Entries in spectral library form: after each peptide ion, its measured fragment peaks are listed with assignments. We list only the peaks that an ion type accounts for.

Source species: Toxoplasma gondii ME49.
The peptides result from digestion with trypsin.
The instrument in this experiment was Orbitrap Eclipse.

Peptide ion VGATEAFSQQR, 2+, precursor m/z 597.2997
120.081 ... 3% [immonium F],
129.102 ... 6% [a2],
145.097 ... 2% [internal AT-CO],
155.082 ... 3% [internal AT-H2O],
157.097 ... 27% [b2],
173.092 ... 6% [internal AT],
175.119 ... 9% [y1],
203.103 ... 5% [internal TE-CO],
212.103 ... 7% [internal GAT-H2O],
213.087 ... 5% [internal TE-H2O],
228.135 ... 14% [b3],
230.114 ... 6% [internal GAT],
231.098 ... 10% [internal TE],
284.125 ... 6% [internal ATE-H2O],
286.151 ... 3% [y2-NH3],
301.188 ... 2% [a4],
302.135 ... 8% [internal ATE],
303.178 ... 7% [y2],
311.172 ... 9% [b4-H2O],
329.183 ... 5% [b4],
359.157 ... 5% [internal GATE],
414.210 ... 2% [y3-NH3],
431.237 ... 9% [y3],
440.215 ... 7% [b5-H2O],
458.226 ... 3% [b5],
474.731 ... 5% [y8-H2O++],
483.736 ... 3% [y8++],
501.246 ... 5% [y4-NH3],
510.250 ... 7% [y9-H2O++],
518.269 ... 43% [y4],
529.264 ... 2% [b6],
538.760 ... 8% [y10-H2O++],
588.295 ... 9% [parent-H2O++],
648.312 ... 4% [y5-NH3],
665.338 ... 74% [y5],
719.351 ... 3% [y6-NH3],
736.374 ... 100% [y6],
847.407 ... 7% [y7-H2O],
848.394 ... 2% [y7-NH3],
865.416 ... 67% [y7],
948.454 ... 3% [y8-H2O],
966.463 ... 48% [y8],
1037.501 ... 15% [y9],
1076.511 ... 4% [y10-H2O],
1094.521 ... 41% [y10]
Confidence: 99%

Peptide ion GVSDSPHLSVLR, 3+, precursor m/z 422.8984
110.071 ... 22% [immonium H],
129.102 ... 100% [a2],
157.097 ... 17% [b2],
158.092 ... 9% [y1-NH3],
175.119 ... 49% [y1],
201.123 ... 10% [internal LS],
203.066 ... 13% [internal SD],
207.124 ... 8% [internal PH-CO],
223.156 ... 6% [internal HL-CO],
235.119 ... 29% [internal PH],
251.150 ... 7% [internal HL],
271.176 ... 11% [y2-NH3],
288.204 ... 7% [y2],
362.728 ... 42% [y6++],
411.254 ... 27% [y7++],
445.768 ... 7% [y8-H2O++],
454.769 ... 7% [y8++],
474.304 ... 43% [y4],
555.801 ... 13% [y10++],
587.389 ... 59% [y5],
724.447 ... 29% [y6],
821.501 ... 23% [y7],
908.531 ... 9% [y8]
Confidence: 99%

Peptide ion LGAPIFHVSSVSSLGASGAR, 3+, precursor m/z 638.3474
110.071 ... 8% [immonium H],
120.081 ... 7% [immonium F],
143.118 ... 6% [a2],
171.113 ... 37% [b2],
175.119 ... 11% [y1],
211.144 ... 8% [internal PI],
242.151 ... 7% [b3],
285.135 ... 5% [internal FH],
390.211 ... 16% [y4],
461.249 ... 14% [y5],
518.270 ... 100% [y6],
594.342 ... 11% [internal PIFHV],
631.351 ... 20% [y7],
657.844 ... 6% [y14++],
718.390 ... 16% [y8],
731.378 ... 10% [y15++],
736.410 ... 7% [b7],
805.420 ... 41% [y9],
835.487 ... 10% [b8],
836.448 ... 25% [y17++],
900.481 ... 13% [y19++],
991.526 ... 19% [y11],
1078.546 ... 34% [y12],
1090.597 ... 6% [b11-H2O],
1177.617 ... 21% [y13],
1314.689 ... 9% [y14],
1461.754 ... 7% [y15]
Confidence: 99%

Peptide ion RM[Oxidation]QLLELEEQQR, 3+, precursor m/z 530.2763
102.055 ... 21% [immonium E],
158.092 ... 8% [y1-NH3],
175.119 ... 58% [y1],
216.605 ... 8% [b3++],
273.146 ... 8% [b4++],
303.177 ... 12% [y2],
304.147 ... 8% [b2],
356.218 ... 11% [internal LLE],
431.235 ... 22% [y3],
432.204 ... 53% [b3],
481.288 ... 9% [b4-CH4SO],
517.293 ... 11% [a4],
545.288 ... 80% [b4],
560.280 ... 66% [y4],
594.377 ... 8% [b5-CH4SO],
658.373 ... 39% [b5],
671.315 ... 16% [y5-H2O],
689.324 ... 97% [y5],
723.417 ... 42% [b6-CH4SO],
787.416 ... 100% [b6],
802.408 ... 73% [y6],
900.496 ... 15% [b7],
913.445 ... 21% [y7-H2O],
931.450 ... 58% [y7]
Confidence: 99%

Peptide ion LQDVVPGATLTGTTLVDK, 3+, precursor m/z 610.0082
147.113 ... 6% [y1],
155.081 ... 9% [internal PG],
187.108 ... 6% [internal DV-CO],
187.144 ... 12% [internal TL-CO],
215.102 ... 15% [internal DV],
215.139 ... 8% [internal TL],
225.124 ... 15% [b2-NH3],
226.119 ... 13% [internal PGA],
242.150 ... 25% [b2],
244.093 ... 7% [internal QD],
262.141 ... 16% [y2],
314.171 ... 11% [internal DVV],
327.167 ... 10% [internal PGAT],
343.162 ... 11% [internal QDV],
357.178 ... 18% [b3],
361.209 ... 14% [y3],
428.250 ... 9% [a4],
442.232 ... 8% [internal QDVV],
456.247 ... 35% [b4],
474.290 ... 8% [y4],
527.320 ... 10% [a5],
555.317 ... 37% [b5],
575.341 ... 9% [y5],
628.351 ... 41% [y13-H2O++],
637.356 ... 8% [y13++],
676.390 ... 10% [y6],
709.395 ... 10% [b7],
715.402 ... 6% [y7-H2O],
733.412 ... 59% [y7],
780.426 ... 15% [b8],
816.448 ... 14% [y8-H2O],
834.460 ... 100% [y8],
863.463 ... 17% [b9-H2O],
881.475 ... 22% [b9],
929.530 ... 7% [y9-H2O],
947.544 ... 21% [y9],
1048.591 ... 9% [y10],
1158.641 ... 5% [y12-H2O],
1255.697 ... 21% [y13-H2O]
Confidence: 99%